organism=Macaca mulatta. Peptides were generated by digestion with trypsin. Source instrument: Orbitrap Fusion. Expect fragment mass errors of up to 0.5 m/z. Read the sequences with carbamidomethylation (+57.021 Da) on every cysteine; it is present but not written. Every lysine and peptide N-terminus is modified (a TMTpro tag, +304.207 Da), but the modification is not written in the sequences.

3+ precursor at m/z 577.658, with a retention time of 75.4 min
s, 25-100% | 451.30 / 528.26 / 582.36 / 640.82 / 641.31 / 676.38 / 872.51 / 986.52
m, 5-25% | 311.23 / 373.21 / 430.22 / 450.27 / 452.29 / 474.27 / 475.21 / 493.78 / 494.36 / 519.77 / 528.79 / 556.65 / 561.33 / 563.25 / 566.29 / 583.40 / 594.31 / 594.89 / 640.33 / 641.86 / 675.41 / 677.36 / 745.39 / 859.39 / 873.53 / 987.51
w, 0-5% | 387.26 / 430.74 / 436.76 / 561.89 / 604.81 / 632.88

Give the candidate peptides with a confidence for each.
1) EEIPVNYMK (0.99)

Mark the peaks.
ion	m/z
y1	451.30
y2	582.36
y3	745.39
y3++	373.21
y4	859.39
y4++	430.22
y6++	528.26
b2	563.25
b3	676.38
b4++	387.26
b5	872.51
b5++	436.76
b6	986.52
b6++	493.78
b8++	640.82
y8-H2O++	640.33
b7-H2O++	566.29
y1 isotope	452.29
y2 isotope	583.40
b3 isotope	677.36
b5 isotope	873.53
b6 isotope	987.51

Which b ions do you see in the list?
b2, b3, b4, b5, b6 and b8.

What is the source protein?
Beta-hexosaminidase (HEXA, F7GQ07), residues 394 to 402 (not unique: other genes encoding it, 1).

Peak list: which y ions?
y1, y2, y3, y4 and y6.